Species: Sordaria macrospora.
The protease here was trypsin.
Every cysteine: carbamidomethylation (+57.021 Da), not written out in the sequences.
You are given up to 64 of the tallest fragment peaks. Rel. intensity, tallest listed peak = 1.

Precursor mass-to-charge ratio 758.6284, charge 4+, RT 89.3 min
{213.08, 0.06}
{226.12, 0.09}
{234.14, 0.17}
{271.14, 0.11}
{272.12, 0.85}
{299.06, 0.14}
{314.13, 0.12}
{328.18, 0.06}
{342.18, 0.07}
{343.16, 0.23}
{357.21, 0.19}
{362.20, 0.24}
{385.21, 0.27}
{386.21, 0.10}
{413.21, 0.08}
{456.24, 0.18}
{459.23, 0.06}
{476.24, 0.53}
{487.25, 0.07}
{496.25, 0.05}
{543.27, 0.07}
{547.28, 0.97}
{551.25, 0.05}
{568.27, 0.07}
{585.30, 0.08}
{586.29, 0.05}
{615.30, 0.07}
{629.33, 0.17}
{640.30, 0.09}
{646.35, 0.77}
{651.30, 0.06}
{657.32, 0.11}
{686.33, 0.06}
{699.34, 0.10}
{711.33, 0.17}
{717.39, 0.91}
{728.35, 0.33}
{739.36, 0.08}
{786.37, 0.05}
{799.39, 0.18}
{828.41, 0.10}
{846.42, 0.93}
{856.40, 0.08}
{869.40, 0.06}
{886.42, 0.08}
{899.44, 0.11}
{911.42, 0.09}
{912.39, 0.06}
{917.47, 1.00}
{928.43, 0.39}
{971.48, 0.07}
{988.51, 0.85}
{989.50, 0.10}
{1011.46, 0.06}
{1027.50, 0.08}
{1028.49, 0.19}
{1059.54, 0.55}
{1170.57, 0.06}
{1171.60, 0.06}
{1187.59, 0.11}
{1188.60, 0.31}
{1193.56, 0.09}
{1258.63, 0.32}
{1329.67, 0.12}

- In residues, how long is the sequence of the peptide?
  33 amino acid residues.

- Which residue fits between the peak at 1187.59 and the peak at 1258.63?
  It works out to 71.04, which fits alanine (A) (residue mass 71.04).

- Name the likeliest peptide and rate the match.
  AAEIASNAAEVTTETATAAAQAAAEAVANGASK
Chance of being right: 99%

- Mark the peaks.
  y2 = 234.14, y4 = 362.20, y5 = 476.24, y6 = 547.28, y7 = 646.35, y8 = 717.39, y9 = 846.42, y10 = 917.47, y11 = 988.51, y12 = 1059.54, y13 = 1187.59, y14 = 1258.63, y15 = 1329.67, b3 = 272.12, b4 = 385.21, b5 = 456.24, b6 = 543.27, b7 = 657.32, b8 = 728.35, b9 = 799.39, b10 = 928.43, b11 = 1027.50, y5-NH3 = 459.23, y7-NH3 = 629.33, y9-H2O = 828.41, y10-H2O = 899.44, y11-NH3 = 971.48, y13-NH3 = 1170.57, y13-H2O++ = 585.30, b7-NH3 = 640.30, b8-NH3 = 711.33, b10-NH3 = 911.42, a4 = 357.21, int(AAQ) = 271.14, int(AAAQ) = 342.18, int(AAAE) = 343.16